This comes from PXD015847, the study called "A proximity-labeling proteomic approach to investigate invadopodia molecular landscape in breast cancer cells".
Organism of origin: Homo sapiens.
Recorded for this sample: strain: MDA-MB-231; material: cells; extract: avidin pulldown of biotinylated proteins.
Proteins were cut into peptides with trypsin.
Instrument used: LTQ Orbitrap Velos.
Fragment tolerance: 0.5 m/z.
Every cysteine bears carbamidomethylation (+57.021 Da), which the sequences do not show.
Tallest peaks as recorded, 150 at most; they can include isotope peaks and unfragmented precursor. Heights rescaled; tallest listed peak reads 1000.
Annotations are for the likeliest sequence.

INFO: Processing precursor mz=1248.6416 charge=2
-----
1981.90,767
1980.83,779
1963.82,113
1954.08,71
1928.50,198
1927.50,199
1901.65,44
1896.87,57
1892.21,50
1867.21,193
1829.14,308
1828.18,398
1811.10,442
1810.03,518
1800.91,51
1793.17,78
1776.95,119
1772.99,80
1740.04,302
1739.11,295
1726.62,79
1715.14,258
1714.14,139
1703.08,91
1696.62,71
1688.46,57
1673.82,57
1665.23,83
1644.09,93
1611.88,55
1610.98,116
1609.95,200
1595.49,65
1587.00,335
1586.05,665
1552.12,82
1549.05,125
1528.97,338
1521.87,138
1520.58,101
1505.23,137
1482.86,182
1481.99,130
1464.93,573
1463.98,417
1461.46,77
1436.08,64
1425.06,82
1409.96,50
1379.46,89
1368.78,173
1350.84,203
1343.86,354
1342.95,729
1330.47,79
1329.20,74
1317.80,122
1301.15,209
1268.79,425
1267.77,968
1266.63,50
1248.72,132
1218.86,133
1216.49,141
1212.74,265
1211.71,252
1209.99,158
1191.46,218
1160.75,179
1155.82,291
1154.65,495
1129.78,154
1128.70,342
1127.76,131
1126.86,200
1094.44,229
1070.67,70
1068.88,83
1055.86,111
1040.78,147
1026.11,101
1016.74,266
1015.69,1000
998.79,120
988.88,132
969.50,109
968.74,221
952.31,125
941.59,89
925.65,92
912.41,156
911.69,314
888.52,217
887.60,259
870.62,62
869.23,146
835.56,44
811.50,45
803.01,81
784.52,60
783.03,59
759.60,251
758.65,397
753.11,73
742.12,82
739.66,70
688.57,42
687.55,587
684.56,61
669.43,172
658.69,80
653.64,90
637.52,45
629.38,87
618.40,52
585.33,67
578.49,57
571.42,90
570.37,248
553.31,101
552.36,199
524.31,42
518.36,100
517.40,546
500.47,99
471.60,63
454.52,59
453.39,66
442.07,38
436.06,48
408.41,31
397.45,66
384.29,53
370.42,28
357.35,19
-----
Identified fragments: b3 384.29; b4-H2O 453.39; b4 471.60; y4-NH3 500.47; y4 517.40; y4 iso1 518.36; b5-H2O 552.36; b5 570.37; b5 iso1 571.42; b6 669.43; y6 687.55; y6 iso1 688.57; y7 758.65; y7 iso1 759.60; y8-NH3 870.62; y8 887.60; b8 911.69; b9 968.74; y9 1015.69; y9 iso1 1016.74; a10 1126.86; y10 1128.70; y10 iso1 1129.78; b10 1154.65; b10 iso1 1155.82; y11-H2O 1211.71; y11-NH3 1212.74; b11 1267.77; b11 iso1 1268.79; y12 1342.95; y12 iso1 1343.86; b12-H2O 1350.84; b12 1368.78; b13-H2O 1463.98; b13-NH3 1464.93; b13 1481.99; y13 1528.97; y14 1586.05; y14 iso1 1587.00; b14 1609.95; b14 iso1 1610.98; y15 1714.14; b15 1739.11; b15 iso1 1740.04; b16-NH3 1793.17; b16 1810.03; b16 iso1 1811.10; y16 1828.18; y16 iso1 1829.14; b17 1867.21
Sequences that fit:
1) (+26)-VEESVVNQGWITLQEAGINLDR, probability 85%
Modified residues: an acetaldehyde adduct on the N-terminus
Calculated mass: 2495.2656 Da
Mass error: +1.2 ppm
Bonds covered: 16 of 21
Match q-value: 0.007
Organism: Escherichia coli